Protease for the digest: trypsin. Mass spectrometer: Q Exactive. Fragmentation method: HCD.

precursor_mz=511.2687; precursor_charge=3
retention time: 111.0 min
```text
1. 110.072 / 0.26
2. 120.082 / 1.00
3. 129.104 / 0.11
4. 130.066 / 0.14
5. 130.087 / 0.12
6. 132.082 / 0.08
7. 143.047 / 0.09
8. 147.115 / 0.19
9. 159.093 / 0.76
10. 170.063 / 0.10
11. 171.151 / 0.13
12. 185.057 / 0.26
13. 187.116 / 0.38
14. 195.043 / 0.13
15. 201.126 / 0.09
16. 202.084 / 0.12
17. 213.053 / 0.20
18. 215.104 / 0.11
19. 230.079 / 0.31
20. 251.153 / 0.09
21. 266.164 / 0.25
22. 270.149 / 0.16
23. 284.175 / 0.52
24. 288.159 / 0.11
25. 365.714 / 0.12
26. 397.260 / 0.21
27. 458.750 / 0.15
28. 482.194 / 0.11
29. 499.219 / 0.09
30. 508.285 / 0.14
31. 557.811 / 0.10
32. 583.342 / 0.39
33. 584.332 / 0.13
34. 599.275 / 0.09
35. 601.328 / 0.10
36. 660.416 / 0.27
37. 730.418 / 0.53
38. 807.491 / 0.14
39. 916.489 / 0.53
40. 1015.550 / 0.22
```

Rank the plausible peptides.
DNTSVVWFWLHK
Probability: 99%

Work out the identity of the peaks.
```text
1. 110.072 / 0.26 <immonium H>
2. 120.082 / 1.00 <immonium F>
3. 129.104 / 0.11 <y1-H2O+>
4. 130.066 / 0.14 <?>
5. 130.087 / 0.12 <y1-NH3+>
6. 132.082 / 0.08 <?>
7. 143.047 / 0.09 <?>
8. 147.115 / 0.19 <y1+>
9. 159.093 / 0.76 <immonium W>
10. 170.063 / 0.10 <?>
11. 171.151 / 0.13 <?>
12. 185.057 / 0.26 <?>
13. 187.116 / 0.38 <?>
14. 195.043 / 0.13 <?>
15. 201.126 / 0.09 <?>
16. 202.084 / 0.12 <a2+>
17. 213.053 / 0.20 <b2-NH3+>
18. 215.104 / 0.11 <?>
19. 230.079 / 0.31 <b2+>
20. 251.153 / 0.09 <int(LH)>
21. 266.164 / 0.25 <y2-H2O+>
22. 270.149 / 0.16 <int(TSV-H2O)>
23. 284.175 / 0.52 <y2+>
24. 288.159 / 0.11 <int(TSV)>
25. 365.714 / 0.12 <y5++>
26. 397.260 / 0.21 <y3+>
27. 458.750 / 0.15 <y6++>
28. 482.194 / 0.11 <?>
29. 499.219 / 0.09 <b5-H2O+>
30. 508.285 / 0.14 <y7++>
31. 557.811 / 0.10 <y8++>
32. 583.342 / 0.39 <y4+>
33. 584.332 / 0.13 <?>
34. 599.275 / 0.09 <b6-NH3+>
35. 601.328 / 0.10 <y9++>
36. 660.416 / 0.27 <?>
37. 730.418 / 0.53 <y5+>
38. 807.491 / 0.14 <?>
39. 916.489 / 0.53 <y6+>
40. 1015.550 / 0.22 <y7+>
```